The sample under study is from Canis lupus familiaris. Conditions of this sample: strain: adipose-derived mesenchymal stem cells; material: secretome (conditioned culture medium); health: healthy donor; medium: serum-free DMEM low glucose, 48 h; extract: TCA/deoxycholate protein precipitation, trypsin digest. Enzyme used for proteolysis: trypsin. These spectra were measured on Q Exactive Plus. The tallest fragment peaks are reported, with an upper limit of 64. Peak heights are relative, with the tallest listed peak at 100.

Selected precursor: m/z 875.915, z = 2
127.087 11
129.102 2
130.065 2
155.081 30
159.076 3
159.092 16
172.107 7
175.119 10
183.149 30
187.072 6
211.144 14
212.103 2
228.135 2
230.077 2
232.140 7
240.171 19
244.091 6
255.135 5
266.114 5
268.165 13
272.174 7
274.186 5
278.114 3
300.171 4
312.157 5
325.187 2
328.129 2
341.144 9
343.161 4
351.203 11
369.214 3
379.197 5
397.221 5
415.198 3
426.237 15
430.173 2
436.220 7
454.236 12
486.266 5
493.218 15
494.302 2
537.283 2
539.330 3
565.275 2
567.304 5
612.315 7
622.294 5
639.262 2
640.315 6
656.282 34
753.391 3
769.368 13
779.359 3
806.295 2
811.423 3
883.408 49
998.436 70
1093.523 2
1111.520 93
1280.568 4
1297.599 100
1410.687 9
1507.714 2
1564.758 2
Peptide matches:
1) GEGPIWLDNIYC[Carbamidomethyl]TGR: 99%
Formula: C77H115N21O24S
Share of listed intensity explained: 81%
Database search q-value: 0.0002
Order taken from the database: G1-E2, C12-T13
Fragment annotation:
127.087 11 int GP-CO
129.102 2 ?
130.065 2 ?
155.081 30 int GP
159.076 3 a2+
159.092 16 Imm-W
172.107 7 ?
175.119 10 y1+
183.149 30 int PI-CO
187.072 6 b2+
211.144 14 int PI
212.103 2 ?
228.135 2 int NI
230.077 2 int DN
232.140 7 y2+
240.171 19 ?
244.091 6 b3+
255.135 5 ?
266.114 5 ?
268.165 13 int GPI
272.174 7 int IW-CO
274.186 5 ?
278.114 3 ?
300.171 4 int IW
312.157 5 ?
325.187 2 ?
328.129 2 ?
341.144 9 b4+
343.161 4 int LDN
351.203 11 ?
369.214 3 ?
379.197 5 ?
397.221 5 int PIW
415.198 3 int WLD
426.237 15 ?
430.173 2 ?
436.220 7 b5-H2O+
454.236 12 ?
486.266 5 ?
493.218 15 y4+
494.302 2 ?
537.283 2 ?
539.330 3 ?
565.275 2 ?
567.304 5 ?
612.315 7 a6+
622.294 5 b6-H2O+
639.262 2 ?
640.315 6 b6+
656.282 34 y5+
753.391 3 b7+
769.368 13 y6+
779.359 3 ?
806.295 2 ?
811.423 3 ?
883.408 49 y7+
998.436 70 y8+
1093.523 2 ?
1111.520 93 y9+
1280.568 4 y10-NH3+
1297.599 100 y10+
1410.687 9 y11+
1507.714 2 ?
1564.758 2 y13+